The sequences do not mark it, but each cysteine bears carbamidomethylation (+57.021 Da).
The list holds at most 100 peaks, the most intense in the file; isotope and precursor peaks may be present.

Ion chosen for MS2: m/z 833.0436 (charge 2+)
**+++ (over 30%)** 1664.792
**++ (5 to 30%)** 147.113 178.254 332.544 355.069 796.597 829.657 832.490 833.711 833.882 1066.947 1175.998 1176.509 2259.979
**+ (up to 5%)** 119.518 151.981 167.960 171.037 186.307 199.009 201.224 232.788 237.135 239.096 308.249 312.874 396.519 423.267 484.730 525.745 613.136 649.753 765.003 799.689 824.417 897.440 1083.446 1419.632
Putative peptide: not identified

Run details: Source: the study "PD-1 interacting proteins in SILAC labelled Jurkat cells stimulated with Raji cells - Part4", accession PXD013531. Sample from Homo sapiens. Sample conditions: strain: Jurkat T cells with heavy-labelled Raji B cells; material: PD-1-OST affinity-purified complexes from cell lysate; extract: Strep-Tactin affinity purification. Protease: trypsin. The experiment used Orbitrap Fusion Lumos as its mass spectrometer. Fragment m/z values are singly charged equivalents where a charge could be assigned, and as recorded otherwise.